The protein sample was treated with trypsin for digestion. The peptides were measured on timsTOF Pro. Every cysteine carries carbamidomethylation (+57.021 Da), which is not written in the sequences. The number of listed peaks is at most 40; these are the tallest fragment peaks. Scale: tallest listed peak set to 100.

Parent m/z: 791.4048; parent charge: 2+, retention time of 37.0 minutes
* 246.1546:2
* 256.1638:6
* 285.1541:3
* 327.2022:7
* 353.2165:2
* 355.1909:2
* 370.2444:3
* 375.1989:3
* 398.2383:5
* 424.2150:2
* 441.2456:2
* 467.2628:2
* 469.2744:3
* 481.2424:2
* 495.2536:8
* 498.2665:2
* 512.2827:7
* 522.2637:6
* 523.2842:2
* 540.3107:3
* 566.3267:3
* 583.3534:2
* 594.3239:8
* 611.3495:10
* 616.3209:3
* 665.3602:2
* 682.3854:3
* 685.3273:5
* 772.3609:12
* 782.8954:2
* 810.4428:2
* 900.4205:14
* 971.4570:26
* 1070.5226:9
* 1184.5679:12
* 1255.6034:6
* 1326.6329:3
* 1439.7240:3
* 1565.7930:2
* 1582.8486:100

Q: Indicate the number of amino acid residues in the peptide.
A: It contains 15 residues.

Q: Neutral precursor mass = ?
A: In daltons, 1580.795, from (m/z − 1.00728) × 2.

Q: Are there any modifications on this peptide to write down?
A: Modifications to report: none.

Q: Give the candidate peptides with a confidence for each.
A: AALAANVAQSYFEAR
Confidence: 99%
Next best: nothing close

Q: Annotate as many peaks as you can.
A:
* 246.15 = y2
* 375.20 = y3
* 522.26 = y4
* 685.33 = y5
* 772.36 = y6
* 900.42 = y7
* 971.46 = y8
* 1070.52 = y9
* 1184.57 = y10
* 1255.60 = y11
* 1326.63 = y12
* 1439.72 = y13
* 256.16 = b3
* 327.20 = b4
* 398.24 = b5
* 512.28 = b6
* 611.35 = b7
* 682.39 = b8
* 810.44 = b9
* 495.25 = b6-NH3
* 594.32 = b7-NH3
* 665.36 = b8-NH3
* 370.24 = a5
* 583.35 = a7
* 782.90 = precursor-NH3++
* 285.15 = int(ANV)